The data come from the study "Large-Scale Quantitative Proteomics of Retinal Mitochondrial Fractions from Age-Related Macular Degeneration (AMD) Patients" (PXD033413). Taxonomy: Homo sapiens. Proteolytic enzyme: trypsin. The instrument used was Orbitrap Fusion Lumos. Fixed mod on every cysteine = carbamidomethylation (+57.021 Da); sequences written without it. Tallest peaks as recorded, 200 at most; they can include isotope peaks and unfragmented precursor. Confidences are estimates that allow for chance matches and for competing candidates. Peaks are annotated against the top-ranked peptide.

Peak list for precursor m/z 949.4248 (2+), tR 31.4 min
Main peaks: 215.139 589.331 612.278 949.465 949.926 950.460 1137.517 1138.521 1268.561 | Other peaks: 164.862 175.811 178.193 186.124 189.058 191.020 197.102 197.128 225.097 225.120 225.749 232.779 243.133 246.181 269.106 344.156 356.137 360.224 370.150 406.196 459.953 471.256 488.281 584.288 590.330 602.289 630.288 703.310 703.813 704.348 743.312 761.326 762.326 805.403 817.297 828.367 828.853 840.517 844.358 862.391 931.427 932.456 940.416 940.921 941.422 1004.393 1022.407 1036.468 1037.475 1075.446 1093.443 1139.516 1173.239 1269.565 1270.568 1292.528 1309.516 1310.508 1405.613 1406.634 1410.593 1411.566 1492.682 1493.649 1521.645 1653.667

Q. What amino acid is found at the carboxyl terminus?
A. Lysine, written K.

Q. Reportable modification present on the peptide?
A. Modifications to report: none.

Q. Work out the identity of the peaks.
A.
int(SH-CO)	197.10
a2+	215.14
int(SH)	225.10
b2-H2O+	225.12
b2+	243.13
y2+	246.18
int(HM)	269.11
int(TQN)	344.16
int(SHM)	356.14
y3+	360.22
b3+	406.20
y4-NH3+	471.26
y4+	488.28
y5+	589.33
y5+ isotope	590.33
a5+	602.29
b5-H2O+	612.28
b5+	630.29
y12++	703.31
y12++ isotope	703.81
y6+	704.35
b6-H2O+	743.31
b6+	761.33
b6+ isotope	762.33
y7+	805.40
y14++	828.37
b7-H2O+	844.36
p-H2O++	940.42
p-H2O++ isotope	940.92
p-H2O++ 2nd isotope	941.42
b8-H2O+	1004.39
b8+	1022.41
y9+	1036.47
y9+ isotope	1037.48
b9-H2O+	1075.45
b9+	1093.44
y10+	1137.52
y10+ isotope	1138.52
y10+ 2nd isotope	1139.52
y11+	1268.56
y11+ isotope	1269.57
y11+ 2nd isotope	1270.57
b11+	1309.52
b11+ isotope	1310.51
y12+	1405.61

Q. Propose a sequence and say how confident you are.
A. EIYSHMTCATDTQNVK - firm, 99%

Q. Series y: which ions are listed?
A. y2, y3, y4, y5, y6, y7, y9, y10, y11, y12 and y14.